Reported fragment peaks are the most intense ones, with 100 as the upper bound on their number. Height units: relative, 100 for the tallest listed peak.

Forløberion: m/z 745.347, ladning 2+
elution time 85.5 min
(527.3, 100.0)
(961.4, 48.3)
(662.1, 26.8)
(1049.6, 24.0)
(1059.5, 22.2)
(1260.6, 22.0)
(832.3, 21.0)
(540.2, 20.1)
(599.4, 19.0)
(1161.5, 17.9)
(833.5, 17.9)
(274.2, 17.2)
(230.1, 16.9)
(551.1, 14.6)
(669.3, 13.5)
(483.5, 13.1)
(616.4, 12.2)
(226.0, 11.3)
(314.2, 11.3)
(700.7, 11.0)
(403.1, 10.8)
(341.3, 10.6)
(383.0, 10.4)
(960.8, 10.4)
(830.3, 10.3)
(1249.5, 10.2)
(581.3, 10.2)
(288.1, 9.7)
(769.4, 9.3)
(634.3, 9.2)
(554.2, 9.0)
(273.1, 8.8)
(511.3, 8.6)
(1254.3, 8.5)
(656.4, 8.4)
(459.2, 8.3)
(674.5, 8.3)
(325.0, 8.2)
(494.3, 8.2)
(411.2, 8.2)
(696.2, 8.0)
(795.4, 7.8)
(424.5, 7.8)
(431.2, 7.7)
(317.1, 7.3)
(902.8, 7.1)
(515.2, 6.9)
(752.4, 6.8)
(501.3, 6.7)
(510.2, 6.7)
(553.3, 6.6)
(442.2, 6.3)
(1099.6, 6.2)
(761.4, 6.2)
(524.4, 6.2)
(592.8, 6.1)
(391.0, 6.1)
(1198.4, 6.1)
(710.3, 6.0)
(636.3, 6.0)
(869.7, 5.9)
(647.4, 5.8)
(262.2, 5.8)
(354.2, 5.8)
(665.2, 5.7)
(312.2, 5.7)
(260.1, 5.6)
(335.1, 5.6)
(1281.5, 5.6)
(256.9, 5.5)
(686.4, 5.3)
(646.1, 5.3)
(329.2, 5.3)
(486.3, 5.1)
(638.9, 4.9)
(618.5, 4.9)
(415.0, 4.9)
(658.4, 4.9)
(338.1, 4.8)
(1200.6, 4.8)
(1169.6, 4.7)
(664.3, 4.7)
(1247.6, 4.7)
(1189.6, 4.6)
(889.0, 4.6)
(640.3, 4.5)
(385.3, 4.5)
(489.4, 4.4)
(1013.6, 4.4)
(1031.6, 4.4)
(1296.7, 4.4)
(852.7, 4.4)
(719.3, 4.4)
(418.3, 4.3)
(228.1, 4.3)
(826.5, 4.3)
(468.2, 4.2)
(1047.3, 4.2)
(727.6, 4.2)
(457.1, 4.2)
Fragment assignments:
m/z 961.4: y7
m/z 1260.6: y10
m/z 832.3: y6
m/z 1161.5: y9
m/z 230.1: b2
m/z 669.3: y5
m/z 581.3: y9++
m/z 554.2: y4
m/z 511.3: b5-H2O
m/z 501.3: a5
m/z 1099.6: b9
m/z 312.2: b3-NH3
m/z 329.2: b3
m/z 658.4: b6
m/z 640.3: b6-H2O
Rank 1: TQVTVEYDYDTR (0.99)
Modified residues: none
Intensity explained: 21%
Bond coverage: 7 of 11

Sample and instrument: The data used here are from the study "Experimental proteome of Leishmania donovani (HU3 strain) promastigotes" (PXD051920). organism=Leishmania donovani. Sample conditions: strain: HU3; material: promastigote cells; time: mid-logarithmic growth phase; medium: RPMI with 10% fetal bovine serum and hemin. Protein digestion was performed with trypsin. Instrument: LTQ Orbitrap Velos. Fragment m/z values are accurate only to about 0.5.